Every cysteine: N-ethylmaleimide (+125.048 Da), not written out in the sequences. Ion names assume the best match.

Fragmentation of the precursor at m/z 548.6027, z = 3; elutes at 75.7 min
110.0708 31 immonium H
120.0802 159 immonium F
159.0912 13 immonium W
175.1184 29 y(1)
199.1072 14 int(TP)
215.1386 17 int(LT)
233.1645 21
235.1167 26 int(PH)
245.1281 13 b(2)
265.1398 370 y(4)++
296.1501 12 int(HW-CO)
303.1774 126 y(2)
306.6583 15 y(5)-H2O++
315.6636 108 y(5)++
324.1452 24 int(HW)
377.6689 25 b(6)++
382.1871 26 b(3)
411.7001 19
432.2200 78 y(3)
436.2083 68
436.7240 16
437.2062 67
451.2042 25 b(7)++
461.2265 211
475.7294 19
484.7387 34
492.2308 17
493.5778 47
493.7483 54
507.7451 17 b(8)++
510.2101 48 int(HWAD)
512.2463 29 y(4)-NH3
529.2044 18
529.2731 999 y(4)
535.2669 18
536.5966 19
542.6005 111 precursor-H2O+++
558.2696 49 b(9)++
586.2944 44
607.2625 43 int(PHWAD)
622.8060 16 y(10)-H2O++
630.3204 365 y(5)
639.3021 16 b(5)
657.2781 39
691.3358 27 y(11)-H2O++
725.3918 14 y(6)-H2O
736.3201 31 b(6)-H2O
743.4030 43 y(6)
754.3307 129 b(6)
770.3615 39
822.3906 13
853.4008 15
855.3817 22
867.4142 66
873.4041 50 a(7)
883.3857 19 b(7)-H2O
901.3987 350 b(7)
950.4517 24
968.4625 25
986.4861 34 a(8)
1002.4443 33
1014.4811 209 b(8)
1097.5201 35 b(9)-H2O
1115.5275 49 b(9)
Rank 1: FPHWADFLTPEQR
Estimated probability: 0.99
Modified residues: none | Formula: C78H106N20O20 | Precursor error: -1.8 ppm | Cleavages seen: 10 of 12 | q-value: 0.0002 | Stretches of unproven order: F1-P2, W4-A5

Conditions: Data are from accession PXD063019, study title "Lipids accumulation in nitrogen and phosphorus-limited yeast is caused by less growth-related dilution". The study covers Yarrowia lipolytica and Rhodotorula toruloides. The sample: strain: IFO0880; material: cells; method: label-free data-dependent acquisition, Orbitrap Fusion Lumos. Protein digestion was performed with trypsin. Dissociation method: HCD.